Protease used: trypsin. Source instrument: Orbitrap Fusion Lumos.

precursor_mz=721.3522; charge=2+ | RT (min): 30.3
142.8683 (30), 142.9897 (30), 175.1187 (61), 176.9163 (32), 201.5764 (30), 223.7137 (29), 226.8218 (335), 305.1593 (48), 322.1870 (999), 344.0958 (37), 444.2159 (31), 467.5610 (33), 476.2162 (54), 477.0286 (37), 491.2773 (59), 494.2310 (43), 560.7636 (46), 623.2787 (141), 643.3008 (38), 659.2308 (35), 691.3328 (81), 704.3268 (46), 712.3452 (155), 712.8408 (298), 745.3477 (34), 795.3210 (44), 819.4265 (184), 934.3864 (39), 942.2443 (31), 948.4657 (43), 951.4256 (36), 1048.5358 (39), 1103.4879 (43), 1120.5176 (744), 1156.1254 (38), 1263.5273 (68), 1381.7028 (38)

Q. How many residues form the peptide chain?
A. 10 residues in total.

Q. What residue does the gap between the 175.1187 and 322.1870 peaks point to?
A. A difference of 147.0683 is observed; it matches phenylalanine (F), residue mass 147.0684.

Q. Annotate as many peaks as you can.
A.
175.1187 → y1
322.1870 → y2
494.2310 → y4
623.2787 → y5
795.3210 → y7
951.4256 → y8
476.2162 → y8++
491.2773 → b2
819.4265 → b5
948.4657 → b6
1120.5176 → b8
560.7636 → b8++
305.1593 → y2-NH3
1103.4879 → b8-NH3
712.3452 → parent-H2O++
712.8408 → parent-NH3++

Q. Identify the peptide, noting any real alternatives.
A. (tmtpro)-ADRGDEGDFR (near certain)

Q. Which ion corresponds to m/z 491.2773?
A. For m/z 491.2773, the assignment is b2: the first 2 residues (AD), charge 1+.